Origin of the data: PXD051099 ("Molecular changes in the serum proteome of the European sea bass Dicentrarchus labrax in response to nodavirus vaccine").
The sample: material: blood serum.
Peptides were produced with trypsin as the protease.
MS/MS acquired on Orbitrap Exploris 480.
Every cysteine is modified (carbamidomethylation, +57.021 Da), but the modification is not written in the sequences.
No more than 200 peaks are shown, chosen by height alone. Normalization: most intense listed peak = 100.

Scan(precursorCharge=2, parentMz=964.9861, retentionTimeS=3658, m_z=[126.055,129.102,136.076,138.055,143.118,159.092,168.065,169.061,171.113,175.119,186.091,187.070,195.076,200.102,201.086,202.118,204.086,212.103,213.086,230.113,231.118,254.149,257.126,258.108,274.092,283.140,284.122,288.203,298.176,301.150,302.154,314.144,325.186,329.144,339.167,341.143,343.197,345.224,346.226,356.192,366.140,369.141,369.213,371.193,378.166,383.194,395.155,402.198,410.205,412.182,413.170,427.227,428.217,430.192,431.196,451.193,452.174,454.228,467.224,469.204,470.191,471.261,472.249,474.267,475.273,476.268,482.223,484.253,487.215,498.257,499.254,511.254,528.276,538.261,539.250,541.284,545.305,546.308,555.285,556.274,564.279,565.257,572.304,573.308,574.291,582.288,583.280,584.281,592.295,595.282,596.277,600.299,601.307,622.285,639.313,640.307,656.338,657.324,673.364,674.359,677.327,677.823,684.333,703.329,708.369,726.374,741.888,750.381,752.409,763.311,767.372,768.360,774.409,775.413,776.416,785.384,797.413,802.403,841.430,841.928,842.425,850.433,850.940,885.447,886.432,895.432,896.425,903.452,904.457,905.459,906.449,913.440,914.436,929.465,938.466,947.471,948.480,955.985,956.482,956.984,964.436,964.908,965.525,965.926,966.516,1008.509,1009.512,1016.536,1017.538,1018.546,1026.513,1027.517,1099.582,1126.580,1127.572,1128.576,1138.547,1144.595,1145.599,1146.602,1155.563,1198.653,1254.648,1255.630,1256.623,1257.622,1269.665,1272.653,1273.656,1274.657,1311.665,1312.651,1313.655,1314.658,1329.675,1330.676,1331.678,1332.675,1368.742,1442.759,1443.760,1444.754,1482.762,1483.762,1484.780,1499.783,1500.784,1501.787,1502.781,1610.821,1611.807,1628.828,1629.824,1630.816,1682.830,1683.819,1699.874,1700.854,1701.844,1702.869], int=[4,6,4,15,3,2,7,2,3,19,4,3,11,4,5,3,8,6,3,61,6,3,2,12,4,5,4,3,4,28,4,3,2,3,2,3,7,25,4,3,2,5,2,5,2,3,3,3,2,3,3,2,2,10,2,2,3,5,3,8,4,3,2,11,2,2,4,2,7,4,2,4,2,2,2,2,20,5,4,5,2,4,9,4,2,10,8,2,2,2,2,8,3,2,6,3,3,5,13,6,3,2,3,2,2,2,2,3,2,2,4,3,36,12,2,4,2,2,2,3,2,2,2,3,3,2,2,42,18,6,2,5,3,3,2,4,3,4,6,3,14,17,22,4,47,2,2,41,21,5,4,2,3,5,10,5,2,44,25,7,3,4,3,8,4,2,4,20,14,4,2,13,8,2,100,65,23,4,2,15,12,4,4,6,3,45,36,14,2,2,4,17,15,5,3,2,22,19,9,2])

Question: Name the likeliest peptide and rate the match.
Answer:
* TQAEGLGQQLETQAEGIR - 99%

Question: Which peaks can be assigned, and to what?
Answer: internal GL-CO at 143.118 | internal EG-H2O at 169.061 | internal GL at 171.113 | y1+ at 175.119 | internal EG at 187.070 | internal QA at 200.102 | internal AE at 201.086 | a2+ at 202.118 | b2-H2O+ at 212.103 | b2-NH3+ at 213.086 | b2+ at 230.113 | b2+ isotope at 231.118 | internal QQ at 257.126 | internal AEG at 258.108 | b3-H2O+ at 283.140 | b3-NH3+ at 284.122 | y2+ at 288.203 | b3+ at 301.150 | b3+ isotope at 302.154 | internal GQQ at 314.144 | internal QAE at 329.144 | y3+ at 345.224 | y3+ isotope at 346.226 | internal GLGQ at 356.192 | internal QLE at 371.193 | a4+ at 402.198 | b4-H2O+ at 412.182 | b4-NH3+ at 413.170 | internal LGQQ at 427.227 | b4+ at 430.192 | b4+ isotope at 431.196 | b5-H2O+ at 469.204 | b5-NH3+ at 470.191 | y4+ at 474.267 | y4+ isotope at 475.273 | b5+ at 487.215 | internal QQLE at 499.254 | y5-NH3+ at 528.276 | y5+ at 545.305 | y5+ isotope at 546.308 | a6+ at 572.304 | a6+ isotope at 573.308 | b6-H2O+ at 582.288 | b6+ at 600.299 | b6+ isotope at 601.307 | b7-H2O+ at 639.313 | y6-NH3+ at 656.338 | b7+ at 657.324 | y6+ at 673.364 | y14-NH3++ at 741.888 | b8-H2O+ at 767.372 | y7+ at 774.409 | y7+ isotope at 775.413 | y7+ 2nd isotope at 776.416 | b8+ at 785.384 | y16-H2O++ at 841.430 | y16-NH3++ at 841.928 | y16-NH3++ isotope at 842.425 | y16++ at 850.433 | y16++ isotope at 850.940 | y8-H2O+ at 885.447 | y8-NH3+ at 886.432 | b9-H2O+ at 895.432 | y8+ at 903.452 | y8+ isotope at 904.457 | y8+ 2nd isotope at 905.459 | b9+ at 913.440 | b9+ isotope at 914.436 | precursor-H2O++ at 955.985 | precursor-NH3++ at 956.482 | precursor-NH3++ isotope at 956.984 | b10-H2O+ at 1008.509 | b10-H2O+ isotope at 1009.512 | y9+ at 1016.536 | y9+ isotope at 1017.538 | y9+ 2nd isotope at 1018.546 | b10+ at 1026.513 | b10+ isotope at 1027.517 | y10-H2O+ at 1126.580 | y10-NH3+ at 1127.572 | y10-NH3+ isotope at 1128.576 | b11-NH3+ at 1138.547 | y10+ at 1144.595 | y10+ isotope at 1145.599 | y10+ 2nd isotope at 1146.602 | b11+ at 1155.563 | y11-H2O+ at 1254.648 | y11-NH3+ at 1255.630 | y11-NH3+ isotope at 1256.623 | y11-NH3+ 2nd isotope at 1257.622 | y11+ at 1272.653 | y11+ isotope at 1273.656 | y11+ 2nd isotope at 1274.657 | y12-H2O+ at 1311.665 | y12-NH3+ at 1312.651 | y12-NH3+ isotope at 1313.655 | y12-NH3+ 2nd isotope at 1314.658 | y12+ at 1329.675 | y12+ isotope at 1330.676 | y12+ 2nd isotope at 1331.678 | y12+ 3rd isotope at 1332.675 | y13+ at 1442.759 | y13+ isotope at 1443.760 | y13+ 2nd isotope at 1444.754 | y14-NH3+ at 1482.762 | y14-NH3+ isotope at 1483.762 | y14+ at 1499.783 | y14+ isotope at 1500.784 | y14+ 2nd isotope at 1501.787 | y14+ 3rd isotope at 1502.781 | y15-H2O+ at 1610.821 | y15-NH3+ at 1611.807 | y15+ at 1628.828 | y15+ isotope at 1629.824 | y15+ 2nd isotope at 1630.816 | y16-NH3+ at 1682.830 | y16-NH3+ isotope at 1683.819 | y16+ at 1699.874

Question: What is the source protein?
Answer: Apolipoprotein Eb (A0A8C4DAF8), residues 210 to 227 (other genes whose proteins hold it: 1).

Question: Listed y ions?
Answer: y1, y2, y3, y4, y5, y6, y7, y8, y9, y10, y11, y12, y13, y14, y15 and y16.

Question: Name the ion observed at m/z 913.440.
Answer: The identity of the m/z 913.440 peak is b9+: the first 9 residues (TQAEGLGQQ), charge 1+.